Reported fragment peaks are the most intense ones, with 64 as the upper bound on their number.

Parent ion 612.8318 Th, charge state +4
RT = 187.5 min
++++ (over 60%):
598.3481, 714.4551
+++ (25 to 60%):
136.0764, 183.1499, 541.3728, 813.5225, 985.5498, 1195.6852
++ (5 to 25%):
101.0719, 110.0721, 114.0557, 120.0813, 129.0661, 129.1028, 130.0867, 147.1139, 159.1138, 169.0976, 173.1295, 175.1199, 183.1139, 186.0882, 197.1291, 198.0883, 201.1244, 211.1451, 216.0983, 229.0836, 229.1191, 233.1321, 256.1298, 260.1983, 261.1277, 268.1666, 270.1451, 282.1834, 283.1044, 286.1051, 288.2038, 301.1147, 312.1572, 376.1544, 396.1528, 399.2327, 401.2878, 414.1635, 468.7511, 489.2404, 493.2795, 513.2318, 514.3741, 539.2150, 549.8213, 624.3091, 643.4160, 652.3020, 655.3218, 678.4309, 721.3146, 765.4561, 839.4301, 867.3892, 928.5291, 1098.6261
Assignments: 598.3481 = y11++, 985.5498 = y9, 183.1499 = int. PI-CO, 136.0764 = immonium Y, 541.3728 = y5, 1195.6852 = y11, 376.1544 = b3, 489.2404 = b4, 652.3020 = b5, 261.1277 = b2, 101.0719 = immonium Q, 211.1451 = int. PI, 867.3892 = b7, 147.1139 = y1, 201.1244 = int. IS, 493.2795 = y9++, 129.1028 = y1-H2O, 233.1321 = a2, 765.4561 = y7, 549.8213 = y10++, 216.0983 = int. SQ, 1098.6261 = y10, 110.0721 = immonium H, 624.3091 = a5, 268.1666 = int. PIG, 130.0867 = y1-NH3, 197.1291 = b2-CH4SO, 198.0883 = int. SQ-H2O, 399.2327 = y11+++, 229.1191 = int. LD, 169.0976 = int. PA, 260.1983 = y2, 183.1139 = int. IS-H2O, 282.1834 = int. PAL, 173.1295 = int. IS-CO, 312.1572 = b3-CH4SO, 928.5291 = y8, 655.3218 = int. PIGYSH, 678.4309 = y6
What it could be: {"M(ox)LDLYSQISSVPIGYSHPALLK": 0.99}
Formula: C112H178N26O33S | Mass error: +8.6 ppm | Intensity explained: 61% | Backbone bonds with an ion: 14 of 21 | Source protein: 4-aminobutyrate aminotransferase, mitochondrial (ABAT, P80404) | Position in protein: 93-114 | Order taken from the database: M1-L2, S6-Q7, I8-V11, P18-L20

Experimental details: The sample is from Homo sapiens. Conditions of this sample: method: Q Exactive, LC-MS/MS. Proteins were cut into peptides with trypsin. Fragmentation used: HCD.